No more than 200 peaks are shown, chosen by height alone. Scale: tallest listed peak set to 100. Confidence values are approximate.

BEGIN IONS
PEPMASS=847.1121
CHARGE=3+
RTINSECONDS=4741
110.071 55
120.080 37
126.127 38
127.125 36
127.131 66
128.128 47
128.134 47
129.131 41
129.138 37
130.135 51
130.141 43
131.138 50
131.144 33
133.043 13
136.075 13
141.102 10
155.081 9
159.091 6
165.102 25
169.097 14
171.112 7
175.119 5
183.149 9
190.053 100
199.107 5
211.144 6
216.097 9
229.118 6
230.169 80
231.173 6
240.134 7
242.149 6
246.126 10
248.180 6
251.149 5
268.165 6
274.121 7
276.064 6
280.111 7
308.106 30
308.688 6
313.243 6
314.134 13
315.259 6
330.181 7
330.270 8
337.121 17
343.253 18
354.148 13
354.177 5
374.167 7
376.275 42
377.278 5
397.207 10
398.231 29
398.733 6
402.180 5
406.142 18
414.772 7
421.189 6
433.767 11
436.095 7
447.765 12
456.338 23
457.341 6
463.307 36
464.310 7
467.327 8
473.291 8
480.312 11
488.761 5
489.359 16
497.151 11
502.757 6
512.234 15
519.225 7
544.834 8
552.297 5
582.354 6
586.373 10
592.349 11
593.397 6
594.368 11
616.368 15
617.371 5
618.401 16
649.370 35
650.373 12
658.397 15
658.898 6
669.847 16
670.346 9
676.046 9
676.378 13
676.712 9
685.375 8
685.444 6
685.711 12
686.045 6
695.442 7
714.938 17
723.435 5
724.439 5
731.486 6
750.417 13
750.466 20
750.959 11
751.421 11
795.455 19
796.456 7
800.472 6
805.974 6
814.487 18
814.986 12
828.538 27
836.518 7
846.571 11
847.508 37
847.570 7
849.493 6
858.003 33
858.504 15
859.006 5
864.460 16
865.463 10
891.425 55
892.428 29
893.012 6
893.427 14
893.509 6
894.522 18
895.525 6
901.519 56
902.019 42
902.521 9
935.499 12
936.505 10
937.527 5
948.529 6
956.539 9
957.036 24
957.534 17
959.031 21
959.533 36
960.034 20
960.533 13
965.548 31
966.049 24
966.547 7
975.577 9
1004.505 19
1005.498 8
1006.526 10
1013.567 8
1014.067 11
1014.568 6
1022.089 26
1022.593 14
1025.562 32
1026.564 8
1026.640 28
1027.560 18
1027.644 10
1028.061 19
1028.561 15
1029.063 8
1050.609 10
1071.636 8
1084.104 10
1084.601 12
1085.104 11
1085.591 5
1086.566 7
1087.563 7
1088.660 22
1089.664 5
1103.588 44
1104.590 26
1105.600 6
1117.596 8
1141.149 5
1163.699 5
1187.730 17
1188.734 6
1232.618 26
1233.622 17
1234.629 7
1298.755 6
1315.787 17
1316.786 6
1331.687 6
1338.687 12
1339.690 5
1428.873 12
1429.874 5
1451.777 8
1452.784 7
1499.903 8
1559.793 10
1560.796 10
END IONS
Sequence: [+42.0106]-M[+15.9949]FC[+57.0215]LQSSQALQVLENSLRK[+229.1629]
Confidence: near certain, 98%
Modifications: acetylation on the N-terminus, oxidation on M1, carbamidomethylation on C3 and a TMT 6/10/11-plex tag on K19 | Chemical formula: C106[13C]4H184N29[15N]O34S2 | Protein match: Glycine N-acyltransferase-like protein Keg1 (Keg1, Q9DCY0) | Location: 1-19 | Species: Mus musculus | Measured neutral mass: 2538.314 Da
Ions assigned: 120.080 (immonium F), 126.127 (tag reporter), 127.125 (tag reporter), 127.131 (tag reporter), 128.128 (tag reporter), 128.134 (tag reporter), 129.131 (tag reporter), 129.138 (tag reporter), 130.135 (tag reporter), 130.141 (tag reporter), 131.138 (tag reporter), 131.144 (tag reporter), 133.043 (immonium C(cam)), 190.053 (b1), 230.169 (whole tag), 231.173 (whole tag M+1), 337.121 (b2), 374.167 (int SSQA), 376.275 (y1), 377.278 (y1 M+1), 402.180 (int C[+57.0215]LQ), 421.189 (int FC[+57.0215]L), 497.151 (b3), 544.834 (y7²⁺), 594.368 (y8²⁺), 658.397 (y9²⁺), 658.898 (y9²⁺ M+1), 714.938 (y10²⁺), 805.974 (y12-NH3²⁺), 814.487 (y12²⁺), 814.986 (y12²⁺ M+1), 849.493 (y13-NH3²⁺), 858.003 (y13²⁺), 858.504 (y13²⁺ M+1), 859.006 (y13²⁺ M+2), 893.012 (y14-NH3²⁺), 893.509 (y14-NH3²⁺ M+1), 901.519 (y14²⁺), 902.019 (y14²⁺ M+1), 902.521 (y14²⁺ M+2), 956.539 (y15-H2O²⁺), 957.036 (y15-NH3²⁺), 957.534 (y15-NH3²⁺ M+1), 965.548 (y15²⁺), 966.049 (y15²⁺ M+1), 966.547 (y15²⁺ M+2), 975.577 (y6), 1022.089 (y16²⁺), 1022.593 (y16²⁺ M+1), 1071.636 (y7-NH3), 1088.660 (y7), 1089.664 (y7 M+1), 1187.730 (y8), 1188.734 (y8 M+1), 1298.755 (y9-NH3), 1315.787 (y9), 1316.786 (y9 M+1), 1428.873 (y10), 1429.874 (y10 M+1), 1499.903 (y11)
Another precursor seems to contribute: [+229.1629]-LIC[+57.0215]C[+57.0215]DILDVLDK[+229.1629]HLIPAANTGESK[+229.1629] (4+), giving 456.338 (b2), 463.307 (y2), 592.349 (y3), 616.368 (b3), 649.370 (y4), 750.417 (y5), 864.460 (y6), 891.425 (b5), 935.499 (y7), 1004.505 (b6), 1103.588 (y9), 1117.596 (b7), 1232.618 (b8), 1331.687 (b9), 1559.793 (b11)

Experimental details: The sample was obtained from Mus musculus. Recorded for this sample: strain: C57BL/6N; sex: male and female mixed in TMT set. Proteolytic enzyme: trypsin. Instrument: Orbitrap Exploris 240; fragmentation: HCD.